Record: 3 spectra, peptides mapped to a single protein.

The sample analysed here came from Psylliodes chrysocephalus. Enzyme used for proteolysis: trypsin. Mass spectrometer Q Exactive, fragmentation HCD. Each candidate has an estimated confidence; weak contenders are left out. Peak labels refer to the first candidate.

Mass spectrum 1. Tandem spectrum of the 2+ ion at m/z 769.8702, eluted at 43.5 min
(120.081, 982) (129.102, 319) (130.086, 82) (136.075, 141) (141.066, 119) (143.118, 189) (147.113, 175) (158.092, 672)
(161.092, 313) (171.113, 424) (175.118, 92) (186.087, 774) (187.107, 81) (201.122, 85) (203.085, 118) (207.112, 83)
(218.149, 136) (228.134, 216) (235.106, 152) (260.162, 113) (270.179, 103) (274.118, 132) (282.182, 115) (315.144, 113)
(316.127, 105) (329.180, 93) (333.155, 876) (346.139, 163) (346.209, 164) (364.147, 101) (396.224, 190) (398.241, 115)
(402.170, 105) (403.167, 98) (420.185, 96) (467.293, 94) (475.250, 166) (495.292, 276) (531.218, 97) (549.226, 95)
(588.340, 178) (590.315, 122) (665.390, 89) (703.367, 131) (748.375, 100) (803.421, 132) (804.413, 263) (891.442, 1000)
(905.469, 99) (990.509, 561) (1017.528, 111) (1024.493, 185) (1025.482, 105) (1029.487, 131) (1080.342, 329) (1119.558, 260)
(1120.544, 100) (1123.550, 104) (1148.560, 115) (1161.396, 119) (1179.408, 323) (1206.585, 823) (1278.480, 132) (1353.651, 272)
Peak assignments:
y1	147.113
y2	218.149
y3	346.209
y4	475.250
y5	588.340
y6	703.367
y7	804.413
y8	891.442
y9	990.509
y10	1119.558
y11	1206.585
y12	1353.651
b2	186.087
b3	333.155
b4	420.185
b5	549.226
y1-H2O	129.102
y1-NH3	130.086
y2-NH3	201.122
y3-NH3	329.180
b3-H2O	315.144
b3-NH3	316.127
b4-H2O	402.170
b4-NH3	403.167
b5-H2O	531.218
a2	158.092
internal VS	187.107
internal FS-CO	207.112
internal FS	235.106
internal FSE-H2O	346.139
internal FSE	364.147
imm F	120.081
Suggested sequence: NAFSEVSTDLEQAK [confident, 99%]

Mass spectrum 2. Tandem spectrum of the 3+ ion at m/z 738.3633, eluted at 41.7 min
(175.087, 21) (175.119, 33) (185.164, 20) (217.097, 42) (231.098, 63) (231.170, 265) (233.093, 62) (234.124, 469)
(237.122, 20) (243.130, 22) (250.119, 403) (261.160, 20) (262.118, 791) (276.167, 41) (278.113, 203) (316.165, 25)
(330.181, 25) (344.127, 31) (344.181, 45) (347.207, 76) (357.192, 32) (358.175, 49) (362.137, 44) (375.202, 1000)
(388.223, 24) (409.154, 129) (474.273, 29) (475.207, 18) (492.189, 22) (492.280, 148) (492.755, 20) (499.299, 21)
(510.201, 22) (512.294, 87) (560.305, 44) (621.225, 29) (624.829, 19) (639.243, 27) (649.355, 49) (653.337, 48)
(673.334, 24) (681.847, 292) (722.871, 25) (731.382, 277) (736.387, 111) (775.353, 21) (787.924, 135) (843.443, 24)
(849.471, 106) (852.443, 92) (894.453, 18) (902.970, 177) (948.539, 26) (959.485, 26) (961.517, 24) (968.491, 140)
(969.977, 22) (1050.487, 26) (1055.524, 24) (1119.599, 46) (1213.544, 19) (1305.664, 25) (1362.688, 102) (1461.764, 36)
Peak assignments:
y1	175.119
y2	276.167
y4	512.294
y5	649.355
y6	736.387
y7	849.471
y8	948.539
y10	1119.599
y10++	560.305
y11++	624.829
y12	1305.664
y12++	653.337
y13	1362.688
y13++	681.847
y14	1461.764
y14++	731.382
y15++	787.924
y16++	852.443
y17++	902.970
y18++	968.491
b2	278.113
b3	409.154
b4	510.201
b5	639.243
y13-NH3++	673.334
y14-NH3++	722.871
y16-H2O++	843.443
y17-NH3++	894.453
y18-H2O++	959.485
b4-H2O	492.189
a2	250.119
internal TE	231.098
internal MTE-H2O	344.127
internal TEI	344.181
internal MTE	362.137
Suggested sequence: NYMTEIVGGEGNVLSHHVTR [confident, 99%]

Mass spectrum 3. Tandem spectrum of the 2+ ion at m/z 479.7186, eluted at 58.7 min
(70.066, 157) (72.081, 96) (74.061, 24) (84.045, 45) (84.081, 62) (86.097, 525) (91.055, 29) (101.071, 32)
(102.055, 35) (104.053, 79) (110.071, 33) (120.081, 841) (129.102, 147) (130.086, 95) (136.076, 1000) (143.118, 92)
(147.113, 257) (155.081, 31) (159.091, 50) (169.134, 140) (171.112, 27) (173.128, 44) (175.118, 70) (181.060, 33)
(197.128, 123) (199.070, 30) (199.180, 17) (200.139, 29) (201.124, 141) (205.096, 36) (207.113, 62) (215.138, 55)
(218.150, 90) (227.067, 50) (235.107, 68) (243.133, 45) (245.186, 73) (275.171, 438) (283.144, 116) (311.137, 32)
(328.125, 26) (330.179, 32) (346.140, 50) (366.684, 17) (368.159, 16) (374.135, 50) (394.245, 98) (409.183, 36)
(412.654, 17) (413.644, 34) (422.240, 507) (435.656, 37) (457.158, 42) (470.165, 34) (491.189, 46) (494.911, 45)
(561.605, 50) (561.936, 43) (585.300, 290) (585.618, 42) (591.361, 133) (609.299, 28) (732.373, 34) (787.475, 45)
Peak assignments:
y1	147.113
y2	218.150
y3	275.171
y4	422.240
y5	585.300
y6	732.373
y6++	366.684
b2	227.067
b3	374.135
y1-H2O	129.102
y1-NH3	130.086
y2-H2O	200.139
y2-NH3	201.124
a1	84.045
a2	199.070
a3	346.140
internal FG	205.096
internal FY-CO	283.144
internal FY	311.137
internal YFG	368.159
imm K-NH3	84.081
imm Q	101.071
imm F	120.081
imm Y	136.076
Suggested sequence: [Gln->pyro-Glu]-QDFYFGAK [confident, 99%]

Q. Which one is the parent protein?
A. Proline dehydrogenase (PSYICH_LOCUS14308, A0A9P0D8L2).

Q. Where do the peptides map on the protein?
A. NYMTEIVGGEGNVLSHHVTR (275-294), NAFSEVSTDLEQAK (431-444), QDFYFGAK (446-453).

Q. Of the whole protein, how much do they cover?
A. They cover 7% of the protein, 42 of its 625 residues.